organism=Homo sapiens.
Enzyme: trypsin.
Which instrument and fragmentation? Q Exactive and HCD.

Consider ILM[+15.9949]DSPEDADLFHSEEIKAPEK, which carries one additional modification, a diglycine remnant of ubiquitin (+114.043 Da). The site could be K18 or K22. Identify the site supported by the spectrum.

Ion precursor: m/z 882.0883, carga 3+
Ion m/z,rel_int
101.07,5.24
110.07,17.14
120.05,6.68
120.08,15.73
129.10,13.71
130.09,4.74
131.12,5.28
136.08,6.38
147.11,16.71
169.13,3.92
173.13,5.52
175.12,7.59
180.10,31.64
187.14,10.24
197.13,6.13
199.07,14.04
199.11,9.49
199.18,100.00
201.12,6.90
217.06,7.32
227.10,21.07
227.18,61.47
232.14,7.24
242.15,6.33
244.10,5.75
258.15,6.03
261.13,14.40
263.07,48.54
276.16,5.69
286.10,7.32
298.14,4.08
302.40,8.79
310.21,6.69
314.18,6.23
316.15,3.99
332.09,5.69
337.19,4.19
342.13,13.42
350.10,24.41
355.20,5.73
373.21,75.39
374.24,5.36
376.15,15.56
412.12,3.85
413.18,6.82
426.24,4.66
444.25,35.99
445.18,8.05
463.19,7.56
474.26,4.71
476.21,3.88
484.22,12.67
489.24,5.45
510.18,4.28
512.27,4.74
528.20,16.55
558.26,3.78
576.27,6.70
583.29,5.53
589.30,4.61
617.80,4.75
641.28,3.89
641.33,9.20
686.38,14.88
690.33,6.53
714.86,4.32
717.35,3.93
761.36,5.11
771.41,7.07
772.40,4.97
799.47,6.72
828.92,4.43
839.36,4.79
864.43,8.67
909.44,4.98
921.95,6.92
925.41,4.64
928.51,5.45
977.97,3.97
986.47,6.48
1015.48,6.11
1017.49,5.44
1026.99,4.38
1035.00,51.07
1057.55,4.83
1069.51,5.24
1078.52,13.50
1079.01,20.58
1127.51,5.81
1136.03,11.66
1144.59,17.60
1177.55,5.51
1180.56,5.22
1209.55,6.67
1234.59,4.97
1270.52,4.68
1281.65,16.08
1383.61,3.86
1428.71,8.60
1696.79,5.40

Modification at K18 explains y1+ at 147.11, y3+ at 373.21 and y4+ at 444.25; modification at K22 does not. K18 is the modified position, so the peptide reads ILM[+15.9949]DSPEDADLFHSEEIK[+114.0429]APEK.

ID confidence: 0.99
Peak labels: imm(H) = 110.07 | imm(F) = 120.08 | y1-H2O+ = 129.10 | y1-NH3+ = 130.09 | y1+ = 147.11 | internal-PE-CO = 199.11 | a2+ = 199.18 | internal-PE = 227.10 | b2+ = 227.18 | y2-H2O+ = 258.15 | internal-LM[+15.9949] = 261.13 | internal-M[+15.9949]D = 263.07 | y2+ = 276.16 | internal-APE = 298.14 | b3-CH4SO+ = 310.21 | internal-K[+114.0429]A = 314.18 | internal-M[+15.9949]DS-H2O = 332.09 | internal-PED = 342.13 | internal-M[+15.9949]DS = 350.10 | y3-H2O+ = 355.20 | y3+ = 373.21 | internal-LM[+15.9949]D = 376.15 | y4-H2O+ = 426.24 | y4+ = 444.25 | internal-LM[+15.9949]DS = 463.19 | b4+ = 489.24 | b5-CH4SO+ = 512.27 | internal-PEDAD = 528.20 | b5-H2O+ = 558.26 | b5+ = 576.27 | internal-PEDADL = 641.28 | y10++ = 641.33 | y5+ = 686.38 | y11++ = 714.86 | y12++ = 771.41 | y6+ = 799.47 | y13++ = 828.92 | y14++ = 864.43 | y15++ = 921.95 | y7+ = 928.51 | y16++ = 986.47 | y17++ = 1035.00 | y8+ = 1057.55 | y18-H2O++ = 1069.51 | y18++ = 1078.52 | y18++ 13C = 1079.01 | b19-H2O++ = 1127.51 | y19++ = 1136.03 | y9+ = 1144.59 | y20-CH4SO++ = 1177.55 | y20++ = 1209.55 | y10+ = 1281.65 | y11+ = 1428.71